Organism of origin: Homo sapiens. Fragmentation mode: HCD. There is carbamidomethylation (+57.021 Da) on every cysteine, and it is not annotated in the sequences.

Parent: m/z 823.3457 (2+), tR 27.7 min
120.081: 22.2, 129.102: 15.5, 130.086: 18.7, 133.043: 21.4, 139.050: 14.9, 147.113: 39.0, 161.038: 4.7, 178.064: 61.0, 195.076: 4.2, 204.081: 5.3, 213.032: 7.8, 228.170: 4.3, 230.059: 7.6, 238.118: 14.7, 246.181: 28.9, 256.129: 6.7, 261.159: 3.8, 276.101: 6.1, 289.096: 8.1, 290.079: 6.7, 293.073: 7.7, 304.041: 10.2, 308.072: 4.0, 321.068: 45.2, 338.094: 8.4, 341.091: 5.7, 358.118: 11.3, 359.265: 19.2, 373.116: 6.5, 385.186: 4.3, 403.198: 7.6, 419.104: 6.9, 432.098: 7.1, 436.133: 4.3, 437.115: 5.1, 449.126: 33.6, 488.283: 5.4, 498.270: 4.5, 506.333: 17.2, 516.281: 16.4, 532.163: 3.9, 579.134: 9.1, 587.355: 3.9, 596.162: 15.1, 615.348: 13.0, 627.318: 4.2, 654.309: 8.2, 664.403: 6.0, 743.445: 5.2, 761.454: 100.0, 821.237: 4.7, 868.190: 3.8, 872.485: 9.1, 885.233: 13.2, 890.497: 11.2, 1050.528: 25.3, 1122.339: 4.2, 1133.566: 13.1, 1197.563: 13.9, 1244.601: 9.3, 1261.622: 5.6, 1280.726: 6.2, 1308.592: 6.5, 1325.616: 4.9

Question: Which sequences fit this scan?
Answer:
- CCQM(ox)CEPGTFLVK [confident]

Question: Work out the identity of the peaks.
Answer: 120.081 [imm. F]; 129.102 [y1-H2O]; 130.086 [y1-NH3]; 133.043 [a1]; 147.113 [y1]; 228.170 [y2-H2O]; 238.118 [internal PGT-H2O]; 246.181 [y2]; 256.129 [internal PGT]; 261.159 [internal FL]; 276.101 [internal QM(ox)]; 289.096 [internal CQ]; 290.079 [internal CE]; 293.073 [a2]; 308.072 [internal M(ox)C]; 321.068 [b2]; 359.265 [y3]; 403.198 [internal PGTF]; 419.104 [internal M(ox)CE-H2O]; 432.098 [b3-NH3]; 436.133 [internal CQM(ox)]; 437.115 [internal M(ox)CE]; 449.126 [b3]; 506.333 [y4]; 516.281 [internal PGTFL]; 532.163 [b4-CH4SO]; 579.134 [b4-NH3]; 596.162 [b4]; 615.348 [internal PGTFLV]; 654.309 [y11-H2O²⁺]; 664.403 [y6]; 743.445 [y7-H2O]; 761.454 [y7]; 821.237 [b6-CH4SO]; 872.485 [y8-H2O]; 885.233 [b6]; 890.497 [y8]; 1050.528 [y9]; 1122.339 [b9-H2O]; 1133.566 [y10-CH4SO]; 1197.563 [y10]; 1261.622 [y11-CH4SO]; 1308.592 [y11-NH3]; 1325.616 [y11]

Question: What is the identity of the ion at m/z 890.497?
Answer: The ion y8 gives the peak at m/z 890.497; it corresponds to the last 8 residues (EPGTFLVK), charge 1+.

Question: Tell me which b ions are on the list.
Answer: b2, b3, b4 and b6.

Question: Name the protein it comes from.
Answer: CD27 antigen (CD27, P26842), residues 39 to 51.

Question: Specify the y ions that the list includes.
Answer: y1, y2, y3, y4, y6, y7, y8, y9, y10 and y11.